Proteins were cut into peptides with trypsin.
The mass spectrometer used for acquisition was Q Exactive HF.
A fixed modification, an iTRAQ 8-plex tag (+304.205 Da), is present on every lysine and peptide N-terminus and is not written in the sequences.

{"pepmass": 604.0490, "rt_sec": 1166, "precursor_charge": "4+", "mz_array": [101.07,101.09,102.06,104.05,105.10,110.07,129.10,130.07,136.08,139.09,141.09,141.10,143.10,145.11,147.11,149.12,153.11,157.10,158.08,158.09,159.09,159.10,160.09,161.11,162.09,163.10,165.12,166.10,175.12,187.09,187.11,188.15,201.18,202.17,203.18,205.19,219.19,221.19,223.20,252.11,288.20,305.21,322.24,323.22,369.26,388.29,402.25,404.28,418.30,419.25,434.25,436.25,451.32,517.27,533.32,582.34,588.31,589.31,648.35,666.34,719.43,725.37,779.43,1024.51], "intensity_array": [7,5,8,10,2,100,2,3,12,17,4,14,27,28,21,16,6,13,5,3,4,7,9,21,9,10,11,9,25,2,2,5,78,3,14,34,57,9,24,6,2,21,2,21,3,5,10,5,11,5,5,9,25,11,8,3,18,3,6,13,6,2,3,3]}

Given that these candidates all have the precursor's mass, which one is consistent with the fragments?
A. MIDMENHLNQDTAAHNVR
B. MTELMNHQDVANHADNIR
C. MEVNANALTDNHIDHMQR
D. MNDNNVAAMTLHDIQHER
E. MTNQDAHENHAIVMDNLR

B (MTELMNHQDVANHADNIR).

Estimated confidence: 0.99
Peak annotations: 101.07 (imm(Q)); 102.06 (imm(E)); 104.05 (imm(M)); 110.07 (imm(H)); 158.09 (y1-NH3); 175.12 (y1); 288.20 (y2); 305.21 (cleaved tag); 402.25 (y3); 436.25 (b1); 517.27 (y4); 588.31 (y5); 666.34 (b3); 725.37 (y6); 779.43 (b4); 1024.51 (b6)